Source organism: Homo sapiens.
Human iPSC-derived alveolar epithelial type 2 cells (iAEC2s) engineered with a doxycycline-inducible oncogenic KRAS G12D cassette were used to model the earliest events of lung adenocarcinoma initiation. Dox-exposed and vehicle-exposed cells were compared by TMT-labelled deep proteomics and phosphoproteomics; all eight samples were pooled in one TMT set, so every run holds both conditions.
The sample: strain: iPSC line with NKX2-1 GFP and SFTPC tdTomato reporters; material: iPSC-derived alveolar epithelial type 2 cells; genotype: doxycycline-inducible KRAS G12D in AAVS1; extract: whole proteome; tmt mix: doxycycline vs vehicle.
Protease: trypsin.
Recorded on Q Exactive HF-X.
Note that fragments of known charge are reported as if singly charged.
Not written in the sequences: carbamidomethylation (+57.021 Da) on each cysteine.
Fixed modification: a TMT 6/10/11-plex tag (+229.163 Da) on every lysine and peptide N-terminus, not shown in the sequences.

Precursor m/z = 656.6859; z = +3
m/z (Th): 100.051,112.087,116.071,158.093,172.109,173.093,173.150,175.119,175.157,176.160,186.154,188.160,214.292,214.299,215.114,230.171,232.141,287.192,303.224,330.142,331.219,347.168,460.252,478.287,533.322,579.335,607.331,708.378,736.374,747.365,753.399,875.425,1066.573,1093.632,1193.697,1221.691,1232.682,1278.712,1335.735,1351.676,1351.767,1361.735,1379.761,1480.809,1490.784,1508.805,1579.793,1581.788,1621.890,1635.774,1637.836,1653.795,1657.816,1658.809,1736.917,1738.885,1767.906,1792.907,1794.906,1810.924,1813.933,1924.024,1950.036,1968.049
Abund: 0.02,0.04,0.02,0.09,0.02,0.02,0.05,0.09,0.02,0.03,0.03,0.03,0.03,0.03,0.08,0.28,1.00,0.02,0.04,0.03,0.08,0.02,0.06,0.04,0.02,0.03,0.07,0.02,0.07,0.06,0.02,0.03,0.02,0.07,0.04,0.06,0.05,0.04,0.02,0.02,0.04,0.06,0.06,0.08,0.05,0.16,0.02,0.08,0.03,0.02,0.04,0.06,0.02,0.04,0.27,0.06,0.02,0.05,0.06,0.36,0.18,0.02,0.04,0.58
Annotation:
- 175.119: y1 +R
- 232.141: y2 +G
- 347.168: y3 +D
- 460.252: y4 +I
- 747.365: y7 +GTE
- 875.425: y8 +Q
- 1232.682: y9 +K
- 1361.735: y10 +E
- 1637.836: y12 +FE
- 331.219: b1 +T
- 478.287: b2 +F
- 607.331: b3 +E
- 736.374: b4 +E
- 1093.632: b5 +K
- 1221.691: b6 +Q
- 1278.712: b7 +G
- 1379.761: b8 +T
- 1508.805: b9 +E
- 1621.890: b10 +I
- 1736.917: b11 +D
- 158.093: y1-17
- 215.114: y2-17
- 330.142: y3-17
- 303.224: a1
- 579.335: a3
- 708.378: a4
- 1193.697: a6
- 1351.767: a8
- 1480.809: a9
- 1968.049: prec
- 112.087: imm(R-17)
- 230.171: whole tag
What it could be:
- TFEEKQGTEIDGR [99%]
Modifications: only the fixed ones | Elemental formula: C79[13C]8H140N20[15N]2O29 | Calculated monoisotopic mass: 1967.0366 Da | Intensity explained: 71% | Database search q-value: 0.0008 | Taxon: Homo sapiens | Precursor neutral mass: 1967.036 Da